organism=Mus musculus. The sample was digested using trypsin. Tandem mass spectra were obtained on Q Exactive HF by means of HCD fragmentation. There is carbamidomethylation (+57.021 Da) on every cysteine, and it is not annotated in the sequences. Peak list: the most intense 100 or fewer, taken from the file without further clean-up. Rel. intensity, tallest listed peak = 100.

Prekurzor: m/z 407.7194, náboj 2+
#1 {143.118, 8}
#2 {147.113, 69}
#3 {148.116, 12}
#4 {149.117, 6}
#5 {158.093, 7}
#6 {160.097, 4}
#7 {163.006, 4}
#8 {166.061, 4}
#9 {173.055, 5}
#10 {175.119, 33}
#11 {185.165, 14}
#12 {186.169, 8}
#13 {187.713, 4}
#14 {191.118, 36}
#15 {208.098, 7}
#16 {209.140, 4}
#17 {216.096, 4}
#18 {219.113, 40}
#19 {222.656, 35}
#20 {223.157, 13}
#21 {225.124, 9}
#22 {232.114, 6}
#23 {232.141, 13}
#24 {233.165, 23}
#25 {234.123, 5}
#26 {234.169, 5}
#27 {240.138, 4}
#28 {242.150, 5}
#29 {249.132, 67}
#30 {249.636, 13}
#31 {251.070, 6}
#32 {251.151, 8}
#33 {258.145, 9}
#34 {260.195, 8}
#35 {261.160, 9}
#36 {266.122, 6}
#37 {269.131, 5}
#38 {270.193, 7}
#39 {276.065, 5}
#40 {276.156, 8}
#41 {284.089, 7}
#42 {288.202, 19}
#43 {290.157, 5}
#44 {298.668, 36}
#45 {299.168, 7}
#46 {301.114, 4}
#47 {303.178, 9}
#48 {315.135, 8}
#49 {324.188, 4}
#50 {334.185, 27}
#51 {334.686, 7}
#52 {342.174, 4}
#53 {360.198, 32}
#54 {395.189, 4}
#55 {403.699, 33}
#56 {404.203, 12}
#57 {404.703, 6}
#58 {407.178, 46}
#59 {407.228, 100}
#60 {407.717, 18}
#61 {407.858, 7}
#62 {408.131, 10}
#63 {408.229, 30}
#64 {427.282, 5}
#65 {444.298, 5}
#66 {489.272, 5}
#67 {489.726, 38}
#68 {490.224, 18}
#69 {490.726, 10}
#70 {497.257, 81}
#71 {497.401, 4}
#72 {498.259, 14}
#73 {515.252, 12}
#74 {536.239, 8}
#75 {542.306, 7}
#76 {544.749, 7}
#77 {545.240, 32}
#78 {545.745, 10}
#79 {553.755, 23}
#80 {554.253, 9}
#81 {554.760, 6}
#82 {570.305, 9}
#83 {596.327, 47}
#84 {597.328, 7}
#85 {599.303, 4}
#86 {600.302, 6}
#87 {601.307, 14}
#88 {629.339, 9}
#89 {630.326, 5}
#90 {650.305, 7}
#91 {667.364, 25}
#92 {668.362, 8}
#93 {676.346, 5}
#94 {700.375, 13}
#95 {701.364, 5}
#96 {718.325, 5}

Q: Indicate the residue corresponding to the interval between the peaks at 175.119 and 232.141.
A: Taking the difference yields 57.022, in agreement with glycine (G), residue mass 57.021.

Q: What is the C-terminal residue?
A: It is arginine (R).

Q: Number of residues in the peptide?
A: It has 7 residues.

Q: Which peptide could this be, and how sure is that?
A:
  FAVHQGR [confident, 99%]

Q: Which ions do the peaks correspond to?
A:
175.119	y_1
232.141	y_2
360.198	y_3
497.257	y_4
249.132	y_4²⁺
596.327	y_5
298.668	y_5²⁺
667.364	y_6
334.185	y_6²⁺
219.113	b_2
158.093	y_1-NH3
290.157	y_5-NH3²⁺
191.118	a_2
407.717	parent²⁺
266.122	int HQ
249.636	y_4²⁺+i
299.168	y_5²⁺+i
334.686	y_6²⁺+i
498.259	y_4+i
597.328	y_5+i
668.362	y_6+i

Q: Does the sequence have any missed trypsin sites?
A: Zero missed sites.